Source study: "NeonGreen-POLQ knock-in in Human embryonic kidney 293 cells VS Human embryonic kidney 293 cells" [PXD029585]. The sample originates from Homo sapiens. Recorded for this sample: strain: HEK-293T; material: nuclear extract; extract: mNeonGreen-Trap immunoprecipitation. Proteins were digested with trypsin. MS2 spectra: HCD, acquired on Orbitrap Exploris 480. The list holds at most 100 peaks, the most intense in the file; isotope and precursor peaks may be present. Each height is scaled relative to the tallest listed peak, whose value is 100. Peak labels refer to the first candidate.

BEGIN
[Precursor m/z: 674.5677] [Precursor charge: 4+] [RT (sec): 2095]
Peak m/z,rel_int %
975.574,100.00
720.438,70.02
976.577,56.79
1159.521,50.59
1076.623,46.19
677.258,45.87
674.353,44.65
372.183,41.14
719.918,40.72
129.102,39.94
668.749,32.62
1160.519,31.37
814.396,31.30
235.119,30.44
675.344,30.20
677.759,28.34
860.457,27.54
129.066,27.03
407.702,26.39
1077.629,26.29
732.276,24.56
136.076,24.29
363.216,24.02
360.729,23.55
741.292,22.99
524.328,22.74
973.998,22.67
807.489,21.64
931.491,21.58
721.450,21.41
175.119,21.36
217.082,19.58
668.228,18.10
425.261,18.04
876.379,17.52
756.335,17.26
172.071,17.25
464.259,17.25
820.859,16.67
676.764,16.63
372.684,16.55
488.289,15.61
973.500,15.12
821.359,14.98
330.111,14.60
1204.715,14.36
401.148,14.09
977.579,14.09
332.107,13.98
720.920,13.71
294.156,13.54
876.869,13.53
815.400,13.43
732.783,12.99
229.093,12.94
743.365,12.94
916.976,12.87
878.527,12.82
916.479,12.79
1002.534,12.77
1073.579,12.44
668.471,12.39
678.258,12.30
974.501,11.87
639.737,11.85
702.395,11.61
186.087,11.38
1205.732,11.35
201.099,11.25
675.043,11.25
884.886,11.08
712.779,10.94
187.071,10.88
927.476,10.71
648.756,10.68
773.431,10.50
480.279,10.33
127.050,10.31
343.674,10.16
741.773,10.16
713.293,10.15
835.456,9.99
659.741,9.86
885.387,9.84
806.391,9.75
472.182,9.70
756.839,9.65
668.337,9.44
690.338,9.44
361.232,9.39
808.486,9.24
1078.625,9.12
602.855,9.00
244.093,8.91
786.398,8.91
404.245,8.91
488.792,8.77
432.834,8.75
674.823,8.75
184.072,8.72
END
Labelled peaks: 136.076 Y immonium; 175.119 y1; 343.674 b6 2+; 372.183 b7 2+; 372.684 b7 2+ iso1; 407.702 b8 2+; 668.337 b6-H2O; 690.338 y6; 743.365 b7; 756.335 y14 2+; 756.839 y14 2+ iso1; 786.398 a8; 814.396 b8; 815.400 b8 iso1; 820.859 y15 2+; 821.359 y15 2+ iso1; 876.379 y16-NH3 2+; 884.886 y16 2+; 885.387 y16 2+ iso1; 927.476 b9; 1159.521 y10; 1160.519 y10 iso1
Peptide: RAHSYAGALQESAGHPEQDGEELSR (90%)
Calculated mass: 2694.2382 Da
Share of listed intensity explained: 22%
From protein: Zinc finger protein 236 (ZNF236, Q9UL36)